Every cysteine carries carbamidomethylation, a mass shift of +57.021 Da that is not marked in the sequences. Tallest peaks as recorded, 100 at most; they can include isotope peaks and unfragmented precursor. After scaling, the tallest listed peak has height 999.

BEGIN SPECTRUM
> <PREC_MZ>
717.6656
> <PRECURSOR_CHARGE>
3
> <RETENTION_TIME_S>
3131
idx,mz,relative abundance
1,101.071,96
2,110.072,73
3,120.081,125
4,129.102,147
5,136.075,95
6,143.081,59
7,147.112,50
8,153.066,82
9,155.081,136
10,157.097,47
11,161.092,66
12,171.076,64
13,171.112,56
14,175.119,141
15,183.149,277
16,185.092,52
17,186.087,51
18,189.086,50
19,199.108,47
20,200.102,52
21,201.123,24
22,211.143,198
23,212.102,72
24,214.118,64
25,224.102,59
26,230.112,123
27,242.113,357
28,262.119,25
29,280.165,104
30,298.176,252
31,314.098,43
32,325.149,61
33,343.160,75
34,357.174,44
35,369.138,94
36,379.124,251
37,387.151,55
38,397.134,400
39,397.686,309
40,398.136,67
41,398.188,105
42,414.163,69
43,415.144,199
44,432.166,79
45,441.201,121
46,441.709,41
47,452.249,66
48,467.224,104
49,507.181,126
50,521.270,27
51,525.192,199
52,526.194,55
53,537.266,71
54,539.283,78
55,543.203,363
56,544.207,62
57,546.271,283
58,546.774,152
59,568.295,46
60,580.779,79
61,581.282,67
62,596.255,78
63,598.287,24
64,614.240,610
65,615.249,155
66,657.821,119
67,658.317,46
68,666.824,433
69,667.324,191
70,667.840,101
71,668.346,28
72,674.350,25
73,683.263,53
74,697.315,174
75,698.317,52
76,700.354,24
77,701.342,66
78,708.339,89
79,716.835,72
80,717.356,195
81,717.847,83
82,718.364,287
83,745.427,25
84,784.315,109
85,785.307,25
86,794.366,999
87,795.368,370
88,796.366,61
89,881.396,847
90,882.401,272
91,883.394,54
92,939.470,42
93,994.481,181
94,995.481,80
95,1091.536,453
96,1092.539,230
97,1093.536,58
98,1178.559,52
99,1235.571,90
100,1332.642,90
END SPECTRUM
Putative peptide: QDSTQASTPGSPLSPTEYER
Chance of being right: 99%
Chemical formula: C89H139N25O37; Error: -0.7 ppm; Matched intensity: 75%; Source protein: Acrosin-binding protein (ACRBP, Q8NEB7); Order taken from the database: Q1-T4, Q5-T8, P9-G10, T16-E17, Y18-E19
Fragment matches:
101.071: a1
136.075: immonium Y
155.081: int PG
157.097: int SP-CO
161.092: int ST-CO
171.076: int ST-H2O
171.112: int TP-CO
175.119: y1
183.149: int PL-CO
185.092: int SP
189.086: int ST
199.108: int TP
200.102: int QA
201.123: int LS
211.143: int PL
212.102: int TQ-H2O
224.102: int PGS-H2O
230.112: int TQ
242.113: int PGS
280.165: int SPL-H2O
298.176: int SPL
314.098: b3-NH3
343.160: int STPG
357.174: int ASTP
397.686: y6++
398.188: y6++ iso1
414.163: b4-H2O
415.144: b4-NH3
432.166: b4
441.201: y7++
452.249: int PGSPL
467.224: y3
537.266: y9-H2O++
539.283: int PGSPLS
543.203: b5-NH3
544.207: b5-NH3 iso1
546.271: y9++
546.774: y9++ iso1
580.779: y10-H2O++
581.282: y10-H2O++ iso1
614.240: b6-NH3
615.249: b6-NH3 iso1
657.821: y12-H2O++
658.317: y12-H2O++ iso1
666.824: y12++
667.324: y12++ iso1
697.315: y5
698.317: y5 iso1
708.339: y13-H2O++
794.366: y6
795.368: y6 iso1
796.366: y6 iso2
881.396: y7
882.401: y7 iso1
994.481: y8
995.481: y8 iso1
1091.536: y9
1092.539: y9 iso1
1093.536: y9 iso2
1178.559: y10
1332.642: y12

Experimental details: The sample is from Homo sapiens. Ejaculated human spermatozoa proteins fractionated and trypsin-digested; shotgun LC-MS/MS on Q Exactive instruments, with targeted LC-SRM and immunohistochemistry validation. The sample: material: ejaculated spermatozoa. MS/MS fragmentation: HCD.